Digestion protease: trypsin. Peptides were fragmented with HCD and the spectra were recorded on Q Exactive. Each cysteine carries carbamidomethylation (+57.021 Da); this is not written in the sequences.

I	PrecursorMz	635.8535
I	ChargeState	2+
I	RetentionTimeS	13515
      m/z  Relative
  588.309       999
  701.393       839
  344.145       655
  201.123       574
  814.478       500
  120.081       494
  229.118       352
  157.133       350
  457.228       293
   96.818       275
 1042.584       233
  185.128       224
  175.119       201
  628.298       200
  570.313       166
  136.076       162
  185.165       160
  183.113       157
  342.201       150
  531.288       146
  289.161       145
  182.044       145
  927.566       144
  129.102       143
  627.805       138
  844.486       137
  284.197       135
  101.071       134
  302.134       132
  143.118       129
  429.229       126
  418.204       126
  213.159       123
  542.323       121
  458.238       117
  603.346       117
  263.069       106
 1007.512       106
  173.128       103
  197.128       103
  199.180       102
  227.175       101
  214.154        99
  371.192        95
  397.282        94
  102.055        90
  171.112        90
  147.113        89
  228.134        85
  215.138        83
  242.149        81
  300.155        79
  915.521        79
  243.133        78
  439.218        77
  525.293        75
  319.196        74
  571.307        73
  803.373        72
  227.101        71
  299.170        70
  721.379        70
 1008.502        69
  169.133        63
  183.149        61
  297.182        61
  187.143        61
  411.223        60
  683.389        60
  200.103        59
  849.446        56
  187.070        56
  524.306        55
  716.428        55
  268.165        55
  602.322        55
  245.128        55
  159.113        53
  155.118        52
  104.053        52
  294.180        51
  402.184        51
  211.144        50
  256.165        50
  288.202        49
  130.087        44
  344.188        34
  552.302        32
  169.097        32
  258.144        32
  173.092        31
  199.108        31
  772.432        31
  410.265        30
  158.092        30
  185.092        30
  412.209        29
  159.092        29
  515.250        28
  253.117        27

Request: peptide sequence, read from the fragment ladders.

The neutral mass of the precursor (m/z 635.8535, 2+) is 1269.692 Da.

y ladder from the C-terminus, baseline water + proton = 19.018:
y1 175.119: +156.101 = R
y2 289.161: +114.042 = N
y3 418.204: +129.043 = E
y4 531.288: +113.084 = L/I
y5 588.309: +57.021 = G
y6 701.393: +113.084 = L/I
y7 814.478: +113.085 = L/I
y8 927.566: +113.088 = L/I
y9 1042.584: +115.018 = D
Gap between the last y ion and the whole peptide (MH+): 228.12 = maybe D + L/I, or E + V; order not shown

The b-ion series, read from the N-terminus, with a start of 1.007 (one proton):
b2 229.118: +228.111 = maybe D + L/I, or E + V, or M + P; order not shown
b3 344.145: +115.027 = D
b4 457.228: +113.083 = L/I
b5 570.313: +113.085 = L/I

From these steps alone: {228.111}DLLLGLENR. I and L are not distinguished.

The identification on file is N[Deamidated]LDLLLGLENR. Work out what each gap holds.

N[Deamidated]L weighs 228.111, for the gap of 228.111.
Its calculated mass is 1269.693 Da, and the precursor gives 1269.692.

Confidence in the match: high
Fragment matches:
* 175.119 = y1 +R
* 289.161 = y2 +N
* 418.204 = y3 +E
* 531.288 = y4 +L
* 588.309 = y5 +G
* 701.393 = y6 +L
* 814.478 = y7 +L
* 927.566 = y8 +L
* 1042.584 = y9 +D
* 229.118 = b2 +N[Deamidated]L
* 344.145 = b3 +D
* 457.228 = b4 +L
* 570.313 = b5 +L
* 158.092 = y1-NH3
* 439.218 = b4-H2O
* 552.302 = b5-H2O
* 201.123 = a2
* 143.118 = LG-CO internal
* 171.112 = LG internal
* 199.180 = LL-CO internal
* 215.138 = LE-CO internal
* 227.175 = LL internal
* 243.133 = LE internal
* 284.197 = LLG internal
* 300.155 = GLE internal
* 342.201 = LDL internal
* 397.282 = LLLG internal
* 102.055 = imm(E)